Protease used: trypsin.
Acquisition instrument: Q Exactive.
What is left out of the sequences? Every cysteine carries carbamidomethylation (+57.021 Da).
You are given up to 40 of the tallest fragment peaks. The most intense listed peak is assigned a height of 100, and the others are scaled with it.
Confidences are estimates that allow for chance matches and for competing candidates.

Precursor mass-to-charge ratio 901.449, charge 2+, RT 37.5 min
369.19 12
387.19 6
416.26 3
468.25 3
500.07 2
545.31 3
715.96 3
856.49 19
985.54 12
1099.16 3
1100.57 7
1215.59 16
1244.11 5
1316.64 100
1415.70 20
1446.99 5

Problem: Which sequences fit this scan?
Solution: DGTLVTDDEPTLEQLR
Confidence: almost certain
Other candidates: nothing close

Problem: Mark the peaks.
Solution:
- b4, 387.19
- y3, 416.26
- b5-H2O, 468.25
- y4, 545.31
- y7, 856.49
- y8, 985.54
- y9, 1100.57
- y10, 1215.59
- y11, 1316.64
- y12, 1415.70

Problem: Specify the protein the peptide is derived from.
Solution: Leucine--tRNA ligase, chloroplastic/mitochondrial (EMB2369, Q9XEA0), residues 800 to 815 (shared; other genes: 4).

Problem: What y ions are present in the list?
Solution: y3, y4, y7, y8, y9, y10, y11 and y12.